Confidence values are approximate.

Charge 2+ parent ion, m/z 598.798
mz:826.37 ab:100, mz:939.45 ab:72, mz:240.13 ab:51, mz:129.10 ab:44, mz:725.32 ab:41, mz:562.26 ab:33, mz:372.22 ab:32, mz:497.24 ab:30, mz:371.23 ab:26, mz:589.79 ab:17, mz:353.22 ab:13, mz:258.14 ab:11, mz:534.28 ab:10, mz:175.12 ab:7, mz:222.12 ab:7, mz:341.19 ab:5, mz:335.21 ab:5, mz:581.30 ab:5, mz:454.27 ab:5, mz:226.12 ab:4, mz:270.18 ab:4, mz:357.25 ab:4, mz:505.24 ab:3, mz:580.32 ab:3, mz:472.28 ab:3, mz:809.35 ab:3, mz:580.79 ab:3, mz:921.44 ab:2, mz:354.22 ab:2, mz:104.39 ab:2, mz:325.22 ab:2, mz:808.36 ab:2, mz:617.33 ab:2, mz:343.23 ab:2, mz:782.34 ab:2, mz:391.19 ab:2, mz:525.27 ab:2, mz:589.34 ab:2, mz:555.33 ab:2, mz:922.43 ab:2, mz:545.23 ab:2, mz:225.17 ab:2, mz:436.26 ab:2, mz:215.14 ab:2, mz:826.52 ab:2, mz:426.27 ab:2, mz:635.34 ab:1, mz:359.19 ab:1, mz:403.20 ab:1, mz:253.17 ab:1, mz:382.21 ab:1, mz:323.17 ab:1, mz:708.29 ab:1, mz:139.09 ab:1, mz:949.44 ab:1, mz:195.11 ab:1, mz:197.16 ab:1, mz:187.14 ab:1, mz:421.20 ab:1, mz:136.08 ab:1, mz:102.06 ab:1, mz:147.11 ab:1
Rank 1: EKITYGNSER
Probability correct: 99%
Calculated mass: 1195.5833 Da
Matched intensity: 70%
Backbone bonds with an ion: 8 of 9
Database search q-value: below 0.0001
Neutral mass: 1195.581 Da
Fragment annotation:
mz:826.37 ab:100 y7, mz:939.45 ab:72 y8, mz:240.13 ab:51 b2-H2O, mz:129.10 ab:44 unassigned, mz:725.32 ab:41 y6, mz:562.26 ab:33 y5, mz:372.22 ab:32 unassigned, mz:497.24 ab:30 unassigned, mz:371.23 ab:26 b3, mz:589.79 ab:17 prec-H2O++, mz:353.22 ab:13 b3-H2O, mz:258.14 ab:11 b2, mz:534.28 ab:10 y9++, mz:175.12 ab:7 y1, mz:222.12 ab:7 unassigned, mz:341.19 ab:5 unassigned, mz:335.21 ab:5 unassigned, mz:581.30 ab:5 unassigned, mz:454.27 ab:5 b4-H2O, mz:226.12 ab:4 unassigned, mz:270.18 ab:4 unassigned, mz:357.25 ab:4 unassigned, mz:505.24 ab:3 y4, mz:580.32 ab:3 unassigned, mz:472.28 ab:3 b4, mz:809.35 ab:3 y7-NH3, mz:580.79 ab:3 unassigned, mz:921.44 ab:2 y8-H2O, mz:354.22 ab:2 unassigned, mz:104.39 ab:2 unassigned, mz:325.22 ab:2 unassigned, mz:808.36 ab:2 y7-H2O, mz:617.33 ab:2 b5-H2O, mz:343.23 ab:2 a3, mz:782.34 ab:2 unassigned, mz:391.19 ab:2 y3, mz:525.27 ab:2 y9-H2O++, mz:589.34 ab:2 unassigned, mz:555.33 ab:2 unassigned, mz:922.43 ab:2 y8-NH3, mz:545.23 ab:2 y5-NH3, mz:225.17 ab:2 unassigned, mz:436.26 ab:2 unassigned, mz:215.14 ab:2 int. IT, mz:826.52 ab:2 unassigned, mz:426.27 ab:2 unassigned, mz:635.34 ab:1 b5, mz:359.19 ab:1 unassigned, mz:403.20 ab:1 unassigned, mz:253.17 ab:1 unassigned, mz:382.21 ab:1 unassigned, mz:323.17 ab:1 unassigned, mz:708.29 ab:1 y6-NH3, mz:139.09 ab:1 unassigned, mz:949.44 ab:1 unassigned, mz:195.11 ab:1 unassigned, mz:197.16 ab:1 unassigned, mz:187.14 ab:1 int. IT-CO, mz:421.20 ab:1 unassigned, mz:136.08 ab:1 immonium Y, mz:102.06 ab:1 a1, mz:147.11 ab:1 unassigned

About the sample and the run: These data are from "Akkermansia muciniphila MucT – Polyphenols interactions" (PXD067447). Sampled organism(s): Akkermansia muciniphila ATCC BAA-835. Sample conditions: strain: MucT (ATCC BAA-835); material: cells; medium: basal medium; treatment: vehicle control; time: 21 h. Proteolysis was carried out with trypsin. Setup: Orbitrap Exploris 480, HCD.